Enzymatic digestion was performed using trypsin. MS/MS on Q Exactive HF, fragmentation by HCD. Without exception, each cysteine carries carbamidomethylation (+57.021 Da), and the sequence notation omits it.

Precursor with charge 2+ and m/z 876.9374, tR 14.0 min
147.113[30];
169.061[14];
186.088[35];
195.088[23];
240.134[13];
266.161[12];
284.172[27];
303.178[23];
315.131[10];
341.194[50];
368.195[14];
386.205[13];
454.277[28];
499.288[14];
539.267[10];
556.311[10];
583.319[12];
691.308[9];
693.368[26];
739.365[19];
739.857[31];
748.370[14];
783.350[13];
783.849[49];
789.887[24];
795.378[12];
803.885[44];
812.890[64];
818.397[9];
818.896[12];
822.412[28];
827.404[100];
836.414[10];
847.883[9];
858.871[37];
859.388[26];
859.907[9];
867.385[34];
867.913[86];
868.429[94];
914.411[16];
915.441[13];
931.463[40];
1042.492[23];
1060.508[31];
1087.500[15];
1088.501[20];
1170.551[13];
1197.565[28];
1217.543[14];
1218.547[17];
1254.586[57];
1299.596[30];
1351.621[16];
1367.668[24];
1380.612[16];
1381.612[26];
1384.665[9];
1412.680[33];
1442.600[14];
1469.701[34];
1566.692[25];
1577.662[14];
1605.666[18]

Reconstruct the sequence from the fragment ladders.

Precursor (2+) at m/z 876.9374: neutral mass 1751.860 Da.

y ladder, starting at 19.018 for water plus a proton, read from the C-terminus:
y1 147.113: +128.095 = K
y2 284.172: +137.059 = H
y3 341.194: +57.022 = G
y4 454.277: +113.083 = L/I
y5 583.319: +129.042 = E
y? 931.463: +348.144 = a gap, not read here
y? 1060.508: +129.045 = E
y? 1197.565: +137.057 = H
y? 1254.586: +57.021 = G
y? 1367.668: +113.082 = L/I
Step from the last y ion to MH+: 385.20 = a gap, not read here

b series, N-terminal residue first, counted from a proton (1.007):
b? 386.205: +385.198 = a gap, not read here
b? 499.288: +113.083 = L/I
b? 556.311: +57.023 = G
b? 693.368: +137.057 = H
b? 822.412: +129.044 = E
b? 1042.492: +220.080 = possibly G + Y (order not shown)
b? 1170.551: +128.059 = Q
b? 1299.596: +129.045 = E
b? 1412.680: +113.084 = L/I
b? 1469.701: +57.021 = G
Remaining mass between the last b ion and MH+ - H2O: 265.16 = possibly H + K (order not shown)

Combined: [385.198]LGHE[220.080]QELGHK. These steps give only the mass of each gap. L = Leu or Ile.

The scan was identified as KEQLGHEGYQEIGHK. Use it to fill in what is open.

KEQ weighs 385.196, for the gap of 385.198.
GY weighs 220.085, for the gap of 220.080.
Total: 1751.859 Da calculated, 1751.860 Da from the precursor.

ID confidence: 0.99
Fragment matches: 147.11 (y1) | 284.17 (y2) | 341.19 (y3) | 454.28 (y4) | 583.32 (y5) | 931.46 (y8) | 1060.51 (y9) | 1197.57 (y10) | 1254.59 (y11) | 1367.67 (y12) | 748.37 (y13(2+)) | 812.89 (y14(2+)) | 386.21 (b3) | 499.29 (b4) | 556.31 (b5) | 693.37 (b6) | 822.41 (b7) | 1042.49 (b9) | 1170.55 (b10) | 1299.60 (b11) | 1412.68 (b12) | 1469.70 (b13) | 803.89 (b14(2+)) | 266.16 (y2-H2O) | 739.37 (y13-H2O(2+)) | 739.86 (y13-NH3(2+)) | 240.13 (b2-H2O) | 368.20 (b3-H2O) | 795.38 (b14-NH3(2+)) | 868.43 (parent-NH3(2+)) | 195.09 (int. GH)